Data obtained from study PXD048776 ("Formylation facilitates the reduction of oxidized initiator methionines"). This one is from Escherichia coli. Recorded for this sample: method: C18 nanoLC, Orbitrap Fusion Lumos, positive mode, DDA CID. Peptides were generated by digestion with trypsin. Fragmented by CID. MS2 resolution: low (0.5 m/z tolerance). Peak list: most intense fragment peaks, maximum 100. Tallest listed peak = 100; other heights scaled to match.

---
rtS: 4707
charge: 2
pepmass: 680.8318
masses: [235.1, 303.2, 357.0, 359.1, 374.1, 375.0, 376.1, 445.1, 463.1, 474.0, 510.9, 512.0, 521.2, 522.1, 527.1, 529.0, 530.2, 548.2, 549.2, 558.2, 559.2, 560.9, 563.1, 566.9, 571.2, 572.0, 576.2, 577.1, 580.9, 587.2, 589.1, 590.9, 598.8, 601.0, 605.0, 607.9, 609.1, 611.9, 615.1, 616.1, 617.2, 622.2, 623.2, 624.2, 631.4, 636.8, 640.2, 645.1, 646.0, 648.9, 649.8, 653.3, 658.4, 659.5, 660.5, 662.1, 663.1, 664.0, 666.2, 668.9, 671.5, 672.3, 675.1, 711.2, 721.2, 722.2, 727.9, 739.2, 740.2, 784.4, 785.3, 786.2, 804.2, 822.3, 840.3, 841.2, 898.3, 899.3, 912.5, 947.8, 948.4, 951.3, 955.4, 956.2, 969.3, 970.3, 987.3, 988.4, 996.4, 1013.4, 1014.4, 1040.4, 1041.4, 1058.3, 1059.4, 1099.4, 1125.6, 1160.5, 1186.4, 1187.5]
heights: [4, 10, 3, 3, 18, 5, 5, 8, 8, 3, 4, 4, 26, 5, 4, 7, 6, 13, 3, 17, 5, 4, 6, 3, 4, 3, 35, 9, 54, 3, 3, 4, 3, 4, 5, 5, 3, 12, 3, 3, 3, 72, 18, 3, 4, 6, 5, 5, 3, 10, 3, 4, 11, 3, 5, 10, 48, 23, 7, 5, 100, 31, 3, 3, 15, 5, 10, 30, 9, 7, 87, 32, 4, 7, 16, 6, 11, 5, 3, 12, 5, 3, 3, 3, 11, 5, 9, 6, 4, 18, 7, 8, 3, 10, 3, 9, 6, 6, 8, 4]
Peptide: SLM(+15.99)DLYTFAQR
Confidence: 0.99
Modifications: oxidation on M3; Formula: C60H93N15O19S; Theoretical neutral mass: 1359.6493 Da; Explained intensity: 66%; Bond coverage: 9 of 10; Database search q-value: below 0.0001; From protein: DNA-binding transcriptional activator EvgA (evgA, P0ACZ6); Protein positions: 190-200; Protein's organism: Escherichia coli; Neutral mass: 1359.649 Da
Labelled peaks: 303.2 [y2], 374.1 [y3], 375.0 [y3 M+1], 445.1 [b4-18], 463.1 [b4], 521.2 [y4], 522.1 [y4 M+1], 548.2 [a5], 558.2 [b5-18], 559.2 [b5-18 M+1], 576.2 [b5], 577.1 [b5 M+1], 580.9 [y9^2], 622.2 [y5], 623.2 [y5 M+1], 671.5 [precursor-18^2], 711.2 [a6], 721.2 [b6-18], 722.2 [b6-18 M+1], 739.2 [b6], 740.2 [b6 M+1], 785.3 [y6], 786.2 [y6 M+1], 822.3 [b7-18], 840.3 [b7], 841.2 [b7 M+1], 898.3 [y7], 899.3 [y7 M+1], 969.3 [b8-18], 970.3 [b8-18 M+1], 987.3 [b8], 988.4 [b8 M+1], 996.4 [y8-17], 1013.4 [y8], 1014.4 [y8 M+1], 1040.4 [b9-18], 1041.4 [b9-18 M+1], 1058.3 [b9], 1059.4 [b9 M+1], 1160.5 [y9], 1186.4 [b10], 1187.5 [b10 M+1]